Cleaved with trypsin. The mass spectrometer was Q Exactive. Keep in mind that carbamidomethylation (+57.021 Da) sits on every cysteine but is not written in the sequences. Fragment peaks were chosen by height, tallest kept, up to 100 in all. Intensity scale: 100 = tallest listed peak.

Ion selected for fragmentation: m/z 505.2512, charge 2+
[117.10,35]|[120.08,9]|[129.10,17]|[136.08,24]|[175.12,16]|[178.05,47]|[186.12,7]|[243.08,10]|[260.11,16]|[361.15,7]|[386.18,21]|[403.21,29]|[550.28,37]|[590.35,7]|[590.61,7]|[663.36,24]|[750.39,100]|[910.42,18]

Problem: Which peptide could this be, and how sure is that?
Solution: VCSLFPMR
P(correct): 0.99

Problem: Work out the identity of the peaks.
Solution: 750.39 = y6+, 550.28 = y4+, 403.21 = y3+, 663.36 = y5+, 386.18 = y3-NH3+, 910.42 = y7+, 175.12 = y1+, 260.11 = b2+, 120.08 = imm. F, 361.15 = internal CSL

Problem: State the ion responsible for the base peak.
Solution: At m/z 750.39 the ion is y6+, which denotes the last 6 residues (SLFPMR), charge 1+.

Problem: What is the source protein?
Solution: XPG N-terminal domain-containing protein (TGVEG_212250, V5B9R9), residues 231 to 238.

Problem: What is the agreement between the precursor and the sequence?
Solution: -0.6 ppm, based on a calculated m/z of 505.2515.